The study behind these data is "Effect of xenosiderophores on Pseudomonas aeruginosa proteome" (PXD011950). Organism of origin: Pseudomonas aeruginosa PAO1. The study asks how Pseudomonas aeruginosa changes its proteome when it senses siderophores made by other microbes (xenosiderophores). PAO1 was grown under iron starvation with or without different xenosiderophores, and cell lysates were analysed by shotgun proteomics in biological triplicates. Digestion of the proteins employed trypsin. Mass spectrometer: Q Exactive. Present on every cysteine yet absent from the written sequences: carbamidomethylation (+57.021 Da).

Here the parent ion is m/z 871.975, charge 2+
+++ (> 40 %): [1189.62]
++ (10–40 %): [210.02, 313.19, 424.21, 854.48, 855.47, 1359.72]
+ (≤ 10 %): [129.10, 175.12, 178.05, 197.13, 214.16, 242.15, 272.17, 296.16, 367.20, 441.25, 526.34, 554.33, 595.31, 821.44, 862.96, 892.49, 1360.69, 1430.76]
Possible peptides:
* QLAAGLPAEAPMAHLPR	very strong
Mods: none | Calculated mass: 1741.9298 Da | Matched intensity: 76% | Backbone bonds with an ion: 9 of 16 | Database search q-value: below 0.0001 | Protein: PvdL (pvdL, Q9I157) | Residues: 655-671 | Taxon: Pseudomonas aeruginosa | Residues the ladder does not order: Q1-L2, P7-E9, P11-L15
Peak identities: 175.12: y1, 214.16: a2, 242.15: b2, 272.17: y2, 296.16: b3-NH3, 313.19: b3, 367.20: b4-NH3, 424.21: b5-NH3, 441.25: b5, 526.34: a6, 554.33: b6, 595.31: y11(2+), 821.44: y7, 862.96: prec-H2O(2+), 892.49: y8, 1189.62: y11, 1359.72: y13, 1430.76: y14